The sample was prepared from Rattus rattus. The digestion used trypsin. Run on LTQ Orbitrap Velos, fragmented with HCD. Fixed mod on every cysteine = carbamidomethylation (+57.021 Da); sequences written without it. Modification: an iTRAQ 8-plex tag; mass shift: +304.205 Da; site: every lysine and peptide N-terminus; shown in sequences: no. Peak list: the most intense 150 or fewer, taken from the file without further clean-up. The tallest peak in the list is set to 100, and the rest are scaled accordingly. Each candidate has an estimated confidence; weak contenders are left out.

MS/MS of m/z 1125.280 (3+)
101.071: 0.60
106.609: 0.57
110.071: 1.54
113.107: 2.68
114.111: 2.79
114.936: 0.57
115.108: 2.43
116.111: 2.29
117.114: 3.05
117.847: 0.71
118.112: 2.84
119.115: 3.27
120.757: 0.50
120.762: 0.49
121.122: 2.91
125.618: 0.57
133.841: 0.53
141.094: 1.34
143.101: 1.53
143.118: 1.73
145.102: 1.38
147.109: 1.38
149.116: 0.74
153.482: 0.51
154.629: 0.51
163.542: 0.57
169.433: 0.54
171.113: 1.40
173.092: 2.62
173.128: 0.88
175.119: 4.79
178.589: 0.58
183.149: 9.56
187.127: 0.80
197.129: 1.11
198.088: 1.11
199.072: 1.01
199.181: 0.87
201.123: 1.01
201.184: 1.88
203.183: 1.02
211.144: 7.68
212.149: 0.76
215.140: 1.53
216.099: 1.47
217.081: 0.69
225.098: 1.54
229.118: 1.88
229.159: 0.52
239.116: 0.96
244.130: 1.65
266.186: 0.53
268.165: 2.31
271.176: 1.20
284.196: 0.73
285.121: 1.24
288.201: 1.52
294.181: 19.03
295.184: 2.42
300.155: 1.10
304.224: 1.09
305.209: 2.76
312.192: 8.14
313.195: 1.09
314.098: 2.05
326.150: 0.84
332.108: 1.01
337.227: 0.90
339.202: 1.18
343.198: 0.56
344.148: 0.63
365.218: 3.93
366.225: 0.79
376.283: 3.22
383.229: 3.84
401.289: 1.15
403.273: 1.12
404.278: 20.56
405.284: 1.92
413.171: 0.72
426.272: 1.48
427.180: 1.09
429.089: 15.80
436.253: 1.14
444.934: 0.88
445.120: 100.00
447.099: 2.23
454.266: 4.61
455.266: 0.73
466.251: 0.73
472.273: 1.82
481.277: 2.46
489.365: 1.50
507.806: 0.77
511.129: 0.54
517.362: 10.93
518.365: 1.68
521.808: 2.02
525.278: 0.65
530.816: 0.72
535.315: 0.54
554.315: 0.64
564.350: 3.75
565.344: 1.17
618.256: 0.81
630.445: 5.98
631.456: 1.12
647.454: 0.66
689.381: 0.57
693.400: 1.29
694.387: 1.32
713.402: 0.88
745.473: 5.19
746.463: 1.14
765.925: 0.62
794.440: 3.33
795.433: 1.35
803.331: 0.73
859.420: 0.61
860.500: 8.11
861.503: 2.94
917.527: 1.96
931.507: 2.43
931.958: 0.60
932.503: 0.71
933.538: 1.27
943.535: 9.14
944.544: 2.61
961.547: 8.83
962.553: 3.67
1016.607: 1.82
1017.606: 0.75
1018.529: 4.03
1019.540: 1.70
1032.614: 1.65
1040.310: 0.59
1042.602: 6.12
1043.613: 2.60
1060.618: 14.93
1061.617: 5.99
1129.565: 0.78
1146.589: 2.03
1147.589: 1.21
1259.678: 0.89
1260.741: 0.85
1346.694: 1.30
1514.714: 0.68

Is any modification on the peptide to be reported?
None.

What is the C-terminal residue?
Arginine, i.e. R.

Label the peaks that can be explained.
imm(Q) = 101.071; imm(H) = 110.071; tag reporter = 113.107; tag reporter = 114.111; tag reporter = 115.108; tag reporter = 116.111; tag reporter = 117.114; tag reporter = 118.112; tag reporter = 119.115; tag reporter = 121.122; y1 = 175.119; TAA internal = 244.130; y2-NH3 = 271.176; y2 = 288.201; PLT-H2O internal = 294.181; PLT-H2O internal M+1 = 295.184; AVE internal = 300.155; cleaved tag = 305.209; PLT internal = 312.192; PLT internal M+1 = 313.195; DDT-H2O internal = 314.098; SHT internal = 326.150; DDT internal = 332.108; TAAV internal = 343.198; LDD internal = 344.148; a1 = 376.283; PLTA internal = 383.229; y3 = 401.289; b1 = 404.278; b1 M+1 = 405.284; PLTAA internal = 454.266; PLTAA internal M+1 = 455.266; y7^2+ = 466.251; a2 = 489.365; b2 = 517.362; b2 M+1 = 518.365; y4 = 564.350; y4 M+1 = 565.344; b3 = 630.445; b3 M+1 = 631.456; y5 = 693.400; b4 = 745.473; y6 = 794.440; y6 M+1 = 795.433; b5 = 860.500; b5 M+1 = 861.503; y7 = 931.507; y7 M+1 = 932.503; b6-H2O = 943.535; b6-H2O M+1 = 944.544; b6 = 961.547; b6 M+1 = 962.553; y8 = 1018.529; y8 M+1 = 1019.540; a7 = 1032.614; b7-H2O = 1042.602; b7-H2O M+1 = 1043.613; b7 = 1060.618; b7 M+1 = 1061.617; y9-NH3 = 1129.565; y9 = 1146.589; y9 M+1 = 1147.589; y10 = 1259.678; y11 = 1346.694

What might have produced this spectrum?
VLLDDTVPLTAAVEASQSLQSHTEYIIR (99%)

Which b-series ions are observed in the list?
b1, b2, b3, b4, b5, b6 and b7.

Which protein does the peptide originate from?
PX domain-containing protein kinase-like protein (Pxk, Q4FZZ1, Rattus norvegicus), residues 12 to 39.

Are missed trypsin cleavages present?
There are none.